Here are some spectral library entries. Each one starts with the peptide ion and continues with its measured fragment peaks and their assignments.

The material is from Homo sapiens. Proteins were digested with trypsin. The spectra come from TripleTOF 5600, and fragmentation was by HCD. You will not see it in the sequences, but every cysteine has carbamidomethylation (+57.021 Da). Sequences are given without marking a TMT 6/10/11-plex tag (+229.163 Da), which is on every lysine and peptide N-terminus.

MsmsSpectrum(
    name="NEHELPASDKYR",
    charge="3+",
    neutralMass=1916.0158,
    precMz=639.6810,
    masses=[110.071, 110.080, 112.087, 116.070, 141.102, 156.123, 158.093, 173.150, 175.119, 175.157, 178.336, 186.153, 188.160, 230.170, 248.181, 249.099, 262.151, 267.109, 287.192, 291.664, 301.207, 305.662, 338.183, 344.213, 348.225, 370.183, 372.280, 376.276, 396.150, 426.728, 445.262, 473.256, 531.275, 533.304, 540.328, 582.323, 601.328, 605.331, 609.834, 610.319, 631.345, 633.326, 634.332, 695.443, 711.358, 712.375, 739.361, 809.429, 831.438, 852.440, 859.445, 881.462, 881.951, 882.465, 897.508, 906.461, 910.472, 1005.563, 1017.476, 1024.568, 1048.567, 1065.588, 1100.620, 1179.666],
    heights=[53, 6, 6, 5, 8, 6, 8, 9, 35, 6, 53, 10, 12, 100, 52, 6, 12, 11, 8, 26, 6, 19, 6, 11, 12, 18, 6, 5, 6, 5, 14, 37, 8, 9, 8, 6, 7, 7, 27, 27, 9, 7, 9, 10, 8, 8, 25, 5, 6, 8, 8, 6, 7, 8, 6, 5, 9, 6, 7, 7, 10, 25, 7, 9],
    annotation=["immonium H", "", "immonium R-NH3", "", "", "", "y1-NH3", "", "y1", "", "", "", "", "cleaved tag", "", "", "", "", "", "", "", "b3(2+)", "y2", "b1", "y3(2+)", "b4(2+)", "", "", "internal EHE", "b5(2+)", "a2", "b2", "", "y7(2+)", "", "a3", "", "", "", "b3", "", "", "", "y3", "", "", "b4", "", "", "b5", "", "", "", "", "y5", "", "", "", "", "", "y7-NH3", "y7", "", ""]
)
Conf.: 0.99

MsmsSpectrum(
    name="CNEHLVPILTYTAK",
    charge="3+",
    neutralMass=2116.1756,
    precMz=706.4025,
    masses=[110.071, 112.087, 115.086, 120.081, 136.076, 150.629, 155.081, 158.092, 169.133, 171.076, 173.149, 175.119, 175.156, 178.325, 178.346, 183.149, 186.153, 188.159, 211.144, 226.118, 227.103, 229.168, 230.170, 248.153, 248.181, 254.150, 287.192, 288.203, 344.252, 345.198, 362.673, 371.680, 376.277, 385.677, 442.219, 447.314, 450.256, 473.329, 504.246, 506.317, 514.303, 536.305, 548.361, 557.325, 561.817, 564.300, 605.293, 607.346, 621.348, 633.287, 635.334, 711.430, 742.354, 760.905, 770.348, 792.391, 812.472, 845.510, 883.438, 892.438, 908.489, 909.494, 925.565, 982.514],
    heights=[47, 5, 5, 10, 34, 4, 6, 9, 6, 5, 5, 32, 7, 10, 9, 29, 6, 13, 14, 5, 7, 7, 100, 4, 78, 4, 10, 16, 4, 9, 4, 26, 43, 30, 8, 12, 7, 26, 9, 4, 6, 6, 9, 4, 9, 14, 15, 5, 6, 46, 7, 7, 10, 8, 25, 7, 7, 5, 7, 5, 7, 8, 4, 6],
    annotation=["immonium H", "", "", "", "immonium Y", "", "", "", "", "", "", "", "", "", "", "", "", "", "", "", "", "", "cleaved tag", "", "", "", "", "", "", "", "", "", "y1", "b4(2+)", "b5(2+)", "y2", "", "", "b2", "", "", "", "y3", "", "", "", "a3", "", "", "b3", "", "y4", "a4", "", "b4", "", "y5", "", "b5", "", "", "", "y6", "b6"]
)
Conf.: 0.99

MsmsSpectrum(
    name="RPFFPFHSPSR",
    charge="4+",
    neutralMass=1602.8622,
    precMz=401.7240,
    masses=[110.071, 112.087, 115.086, 116.071, 120.081, 150.623, 157.097, 158.092, 167.082, 175.119, 178.336, 180.106, 185.092, 193.639, 202.119, 217.134, 225.098, 230.170, 245.126, 247.197, 262.152, 273.212, 283.146, 287.192, 288.196, 293.189, 301.206, 301.703, 315.701, 341.195, 342.178, 344.251, 345.198, 359.205, 369.246, 373.281, 374.736, 375.238, 381.237, 386.272, 389.235, 415.765, 416.226, 419.997, 423.764, 428.225, 429.211, 437.265, 437.762, 446.237, 456.222, 466.300, 497.299, 511.296, 565.285, 583.295, 585.373, 613.368, 630.395, 732.442, 749.467, 760.437, 777.463, 993.588],
    heights=[100, 3, 3, 4, 32, 3, 8, 7, 3, 25, 6, 5, 7, 3, 3, 11, 4, 24, 10, 3, 12, 3, 5, 3, 3, 3, 5, 30, 20, 4, 8, 7, 6, 28, 18, 6, 4, 85, 5, 5, 24, 5, 3, 13, 10, 4, 3, 4, 36, 23, 4, 3, 26, 7, 4, 4, 5, 12, 6, 5, 12, 7, 10, 5],
    annotation=["immonium H", "immonium R-NH3", "", "", "immonium F", "", "internal SP-CO", "y1-NH3", "internal SP-H2O", "y1", "", "y3(2+)", "internal SP", "b1(2+)", "", "", "internal HS", "cleaved tag", "y2-NH3", "", "y2", "", "y5-H2O(2+)", "", "", "", "", "", "b3(2+)", "y3-H2O", "y3-NH3", "", "", "y3", "", "", "", "", "", "b1", "b4(2+)", "", "", "", "", "y4-H2O", "y4-NH3", "", "b5(2+)", "y4", "", "b2-NH3", "", "b6(2+)", "y5-H2O", "y5", "", "b3-NH3", "b3", "", "a4", "b4-NH3", "b4", ""]
)
Conf.: 0.99

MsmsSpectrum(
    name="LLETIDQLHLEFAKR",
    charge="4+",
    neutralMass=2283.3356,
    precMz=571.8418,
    masses=[110.071, 120.081, 133.061, 136.076, 173.150, 175.119, 178.337, 187.144, 215.139, 223.156, 230.170, 244.093, 251.151, 315.260, 343.255, 362.183, 375.746, 376.277, 377.229, 428.344, 440.267, 442.324, 451.935, 456.339, 494.237, 496.809, 500.213, 543.373, 556.826, 557.387, 565.339, 584.381, 585.382, 621.881, 626.873, 642.408, 646.413, 647.411, 658.434, 668.418, 676.903, 677.398, 685.427, 685.910, 686.428, 733.455, 743.424, 750.482, 799.512, 800.493, 819.490, 837.495, 862.498, 879.524, 914.539, 931.565, 974.553, 975.562, 992.608, 1042.596, 1087.632, 1129.666, 1198.668, 1330.718],
    heights=[43, 6, 7, 5, 6, 20, 9, 7, 7, 17, 45, 13, 22, 15, 54, 12, 18, 5, 17, 5, 18, 10, 6, 51, 5, 52, 7, 9, 7, 11, 81, 6, 100, 31, 6, 13, 6, 7, 14, 33, 5, 26, 6, 18, 92, 7, 31, 11, 12, 5, 6, 10, 11, 17, 42, 7, 16, 18, 19, 14, 6, 8, 6, 8],
    annotation=["immonium H", "immonium F", "", "", "", "y1", "", "internal TI-CO", "internal TI", "internal LH-CO", "cleaved tag", "internal DQ", "internal LH", "a1", "b1", "", "y4(2+)", "", "y7(3+)", "a2", "y5(2+)", "", "", "b2", "internal DQLH", "y6(2+)", "", "", "y7-NH3(2+)", "a3", "y7(2+)", "", "b3", "y8(2+)", "", "", "", "", "a4", "b4-H2O", "y9-H2O(2+)", "y9-NH3(2+)", "", "y9(2+)", "b4", "y4-NH3", "y10(2+)", "y4", "b5", "", "", "", "y5-NH3", "y5", "b6", "", "", "", "y6", "b7", "", "y7", "", ""]
)
Conf.: 0.99